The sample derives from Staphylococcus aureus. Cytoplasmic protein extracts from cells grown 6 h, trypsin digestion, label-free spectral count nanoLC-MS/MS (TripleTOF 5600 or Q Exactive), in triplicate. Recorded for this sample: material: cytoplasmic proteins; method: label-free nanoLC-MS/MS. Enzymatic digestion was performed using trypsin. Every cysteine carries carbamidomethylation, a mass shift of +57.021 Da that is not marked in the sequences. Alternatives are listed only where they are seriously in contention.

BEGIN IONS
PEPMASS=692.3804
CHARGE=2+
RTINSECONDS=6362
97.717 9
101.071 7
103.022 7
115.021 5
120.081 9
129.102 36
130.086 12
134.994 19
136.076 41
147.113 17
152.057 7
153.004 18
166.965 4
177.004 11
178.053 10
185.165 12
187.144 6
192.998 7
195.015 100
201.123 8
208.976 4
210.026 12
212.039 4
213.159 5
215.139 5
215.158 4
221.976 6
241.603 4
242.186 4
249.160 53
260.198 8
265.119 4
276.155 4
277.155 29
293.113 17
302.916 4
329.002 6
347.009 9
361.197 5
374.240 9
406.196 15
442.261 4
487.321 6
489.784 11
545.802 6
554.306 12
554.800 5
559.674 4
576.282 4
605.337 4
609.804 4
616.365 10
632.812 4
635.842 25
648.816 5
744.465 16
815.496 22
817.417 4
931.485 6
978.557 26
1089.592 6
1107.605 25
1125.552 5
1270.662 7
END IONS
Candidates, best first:
* IYEYAKELNLK (0.99)
Modifications: none
Elemental formula: C65H102N14O19
Monoisotopic mass: 1382.7446 Da
Share of listed intensity explained: 54%
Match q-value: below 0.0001
From protein: Translation initiation factor IF-2 (infB, P65133)
Species: Staphylococcus aureus
Interpreted peaks:
249.160 a2
136.076 immonium Y
129.102 y1-H2O
277.155 b2
978.557 y8
635.842 y10++
1107.605 y9
815.496 y7
293.113 int. YE
147.113 y1
744.465 y6
406.196 b3
130.086 y1-NH3
554.306 y9++
489.784 y8++
616.365 y5
374.240 y3
260.198 y2
1270.662 y10
545.802 y9-NH3++
487.321 y4
1089.592 y9-H2O
265.119 int. YE-CO
242.186 y2-H2O